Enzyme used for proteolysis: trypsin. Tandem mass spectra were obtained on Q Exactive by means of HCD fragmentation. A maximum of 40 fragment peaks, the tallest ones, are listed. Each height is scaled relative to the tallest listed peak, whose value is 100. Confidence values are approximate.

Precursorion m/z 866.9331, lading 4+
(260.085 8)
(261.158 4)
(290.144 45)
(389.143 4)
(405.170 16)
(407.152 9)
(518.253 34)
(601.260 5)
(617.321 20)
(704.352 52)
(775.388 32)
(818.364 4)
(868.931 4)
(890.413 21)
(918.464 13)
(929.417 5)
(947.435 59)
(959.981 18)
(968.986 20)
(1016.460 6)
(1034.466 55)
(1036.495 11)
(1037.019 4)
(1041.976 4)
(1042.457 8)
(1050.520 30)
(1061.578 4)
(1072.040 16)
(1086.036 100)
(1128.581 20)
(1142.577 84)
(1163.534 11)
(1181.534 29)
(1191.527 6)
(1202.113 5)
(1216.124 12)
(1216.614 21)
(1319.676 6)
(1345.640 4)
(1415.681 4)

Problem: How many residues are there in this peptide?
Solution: It has 30 residues.

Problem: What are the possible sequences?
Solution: MAAC[Carbamidomethyl]LRDMEIILRYVTYAIFSGDASVLDDR 99%

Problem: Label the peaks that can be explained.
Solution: 260.09: int SGD; 261.16: int IF; 290.14: y2+; 405.17: y3+; 407.15: int FSGD; 518.25: y4+; 617.32: y5+; 704.35: y6+; 775.39: y7+; 818.36: b7+; 868.93: b14++; 890.41: y8+; 918.46: b15++; 929.42: y9-H2O+; 947.44: y9+; 959.98: b16-H2O++; 968.99: b16++; 1016.46: y10-H2O+; 1034.47: y10+; 1050.52: b17++; 1072.04: y19-H2O++; 1086.04: b18++; 1128.58: y20-H2O++; 1142.58: b19++; 1163.53: y11-H2O+; 1181.53: y11+; 1191.53: b10+; 1345.64: b23++; 1415.68: b25-H2O++

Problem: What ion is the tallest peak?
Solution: m/z 1086.036 represents b18++, namely the first 18 residues (MAACLRDMEIILRYVTYA), charge 2+.